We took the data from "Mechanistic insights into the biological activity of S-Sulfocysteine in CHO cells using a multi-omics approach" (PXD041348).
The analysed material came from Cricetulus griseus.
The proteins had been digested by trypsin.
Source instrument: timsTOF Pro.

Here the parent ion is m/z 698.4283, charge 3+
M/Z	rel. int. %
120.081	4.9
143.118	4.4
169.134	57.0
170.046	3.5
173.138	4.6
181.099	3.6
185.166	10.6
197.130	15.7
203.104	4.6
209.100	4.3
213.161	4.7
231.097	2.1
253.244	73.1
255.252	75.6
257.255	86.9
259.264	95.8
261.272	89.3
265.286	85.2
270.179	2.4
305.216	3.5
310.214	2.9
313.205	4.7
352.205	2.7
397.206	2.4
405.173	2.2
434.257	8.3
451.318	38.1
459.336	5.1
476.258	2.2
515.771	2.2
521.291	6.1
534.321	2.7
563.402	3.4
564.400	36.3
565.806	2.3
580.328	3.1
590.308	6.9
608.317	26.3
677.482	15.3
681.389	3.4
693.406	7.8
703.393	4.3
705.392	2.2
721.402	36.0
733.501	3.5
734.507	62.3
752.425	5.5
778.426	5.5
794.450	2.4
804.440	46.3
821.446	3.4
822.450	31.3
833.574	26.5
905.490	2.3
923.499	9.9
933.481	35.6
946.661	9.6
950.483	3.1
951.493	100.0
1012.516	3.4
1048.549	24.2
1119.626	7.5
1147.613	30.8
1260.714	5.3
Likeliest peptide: [+304.2071]-ESSLTEPVIVGLLK[+304.2071] (prob. 99%)
Mods: a TMTpro tag on the N-terminus and a TMTpro tag on K14; Calculated monoisotopic mass: 2092.2641 Da; Share of listed intensity explained: 47%; Backbone bonds with an ion: 13 of 13; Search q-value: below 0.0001; Residues whose order the peaks leave open: none
Labelled peaks:
451.32 → y1 +K[+304.2071]
564.40 → y2 +L
677.48 → y3 +L
734.51 → y4 +G
833.57 → y5 +V
946.66 → y6 +I
434.26 → b1 +[+304.2071]-E
521.29 → b2 +S
608.32 → b3 +S
721.40 → b4 +L
822.45 → b5 +T
951.49 → b6 +E
1048.55 → b7 +P
1147.61 → b8 +V
1260.71 → b9 +I
590.31 → b3-18
703.39 → b4-18
804.44 → b5-18
933.48 → b6-18
580.33 → a3
693.41 → a4
794.45 → a5
923.50 → a6
185.17 → internal VI-28
203.10 → internal TE-28
213.16 → internal VI
231.10 → internal TE
270.18 → internal IVG
310.21 → internal PVI
305.22 → whole tag